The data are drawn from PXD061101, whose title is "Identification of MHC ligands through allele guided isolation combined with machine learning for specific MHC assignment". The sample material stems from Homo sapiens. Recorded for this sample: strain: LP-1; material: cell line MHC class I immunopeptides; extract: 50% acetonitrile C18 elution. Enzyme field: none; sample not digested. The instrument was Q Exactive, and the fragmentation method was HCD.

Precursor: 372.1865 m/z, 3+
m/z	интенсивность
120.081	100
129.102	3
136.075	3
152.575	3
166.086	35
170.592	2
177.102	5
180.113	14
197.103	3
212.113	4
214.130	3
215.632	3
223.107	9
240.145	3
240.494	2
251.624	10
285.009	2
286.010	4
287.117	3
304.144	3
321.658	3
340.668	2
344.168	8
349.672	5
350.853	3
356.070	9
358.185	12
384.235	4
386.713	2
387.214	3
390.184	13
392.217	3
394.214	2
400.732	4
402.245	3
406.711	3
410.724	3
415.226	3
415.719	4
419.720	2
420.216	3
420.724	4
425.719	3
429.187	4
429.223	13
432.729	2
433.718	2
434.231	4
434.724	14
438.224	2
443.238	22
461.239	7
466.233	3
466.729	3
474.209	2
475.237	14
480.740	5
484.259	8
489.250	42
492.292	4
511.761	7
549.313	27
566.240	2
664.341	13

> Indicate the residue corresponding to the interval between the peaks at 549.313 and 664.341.
The gap equals 115.028 and corresponds to aspartate (D), which has a residue mass of 115.027.

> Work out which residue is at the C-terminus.
Phenylalanine (F).

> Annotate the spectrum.
166.086 (y1 +F), 223.107 (y2 +G), 492.292 (y4 +RL), 549.313 (y5 +G), 664.341 (y6 +D), 484.259 (y8²⁺ +RF), 304.144 (b2 +M[Oxidation]R), 152.575 (b2²⁺), 566.240 (b4 +FD), 390.184 (b6²⁺ +GR), 475.237 (b8²⁺ +LG), 240.145 (b2-CH4SO), 287.117 (b2-NH3), 387.214 (b3-CH4SO), 466.233 (b8-H2O²⁺), 350.853 (p-CH4SO³⁺), 214.130 (internal GR), 384.235 (internal GRLG), 120.081 (imm(F))

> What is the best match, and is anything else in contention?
{"M[Oxidation]RFDGRLGF": "99%"}